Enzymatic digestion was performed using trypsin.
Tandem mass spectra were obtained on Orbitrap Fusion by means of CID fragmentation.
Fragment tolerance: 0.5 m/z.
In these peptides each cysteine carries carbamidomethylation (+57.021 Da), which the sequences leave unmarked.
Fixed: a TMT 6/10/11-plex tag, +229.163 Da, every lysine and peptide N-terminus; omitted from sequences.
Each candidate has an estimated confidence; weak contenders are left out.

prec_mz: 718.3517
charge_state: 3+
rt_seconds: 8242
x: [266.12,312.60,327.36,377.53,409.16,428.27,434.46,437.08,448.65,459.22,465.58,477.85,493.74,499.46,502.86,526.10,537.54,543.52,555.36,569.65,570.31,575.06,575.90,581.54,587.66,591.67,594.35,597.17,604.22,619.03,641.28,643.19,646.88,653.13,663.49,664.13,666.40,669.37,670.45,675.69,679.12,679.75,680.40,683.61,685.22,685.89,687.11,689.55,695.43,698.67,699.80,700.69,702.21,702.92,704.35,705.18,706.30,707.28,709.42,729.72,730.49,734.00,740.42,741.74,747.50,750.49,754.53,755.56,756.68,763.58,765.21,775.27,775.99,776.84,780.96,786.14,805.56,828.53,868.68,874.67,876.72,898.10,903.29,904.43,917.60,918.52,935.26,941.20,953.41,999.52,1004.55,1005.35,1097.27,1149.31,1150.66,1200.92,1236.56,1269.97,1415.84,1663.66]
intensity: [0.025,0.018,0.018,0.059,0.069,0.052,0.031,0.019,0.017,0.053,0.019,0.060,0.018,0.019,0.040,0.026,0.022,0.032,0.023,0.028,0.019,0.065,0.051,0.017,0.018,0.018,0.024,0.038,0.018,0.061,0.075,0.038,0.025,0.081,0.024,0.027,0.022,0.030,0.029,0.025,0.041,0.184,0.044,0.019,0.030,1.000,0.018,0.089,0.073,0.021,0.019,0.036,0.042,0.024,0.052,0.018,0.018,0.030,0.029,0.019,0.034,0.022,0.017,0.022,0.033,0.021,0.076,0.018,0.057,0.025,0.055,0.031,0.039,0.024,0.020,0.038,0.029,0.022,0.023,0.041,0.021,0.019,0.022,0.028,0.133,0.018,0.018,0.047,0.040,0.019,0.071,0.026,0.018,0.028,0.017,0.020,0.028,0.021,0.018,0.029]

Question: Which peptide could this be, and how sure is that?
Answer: SPQVLYSPVS(ph)PLS(ph)PHR
ID confidence: 99%

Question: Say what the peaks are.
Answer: y_3 409.16 | y_7-H3PO4++ 428.27 | y_10++ 619.03 | b_4 641.28 | prec-H3PO4+++ 685.89 | y_5 689.55 | b_5 754.53 | b_5 iso1 755.56 | b_6 917.60 | b_6 iso1 918.52 | b_15-H3PO4++ 941.20 | y_7 953.41 | b_7 1004.55 | b_7 iso1 1005.35 | y_10 1236.56

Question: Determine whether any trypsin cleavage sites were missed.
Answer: No.

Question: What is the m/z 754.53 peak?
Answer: Peak m/z 754.53 -> b_5: the first 5 residues (SPQVL), charge 1+.

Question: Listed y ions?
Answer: y3, y5, y7 and y10.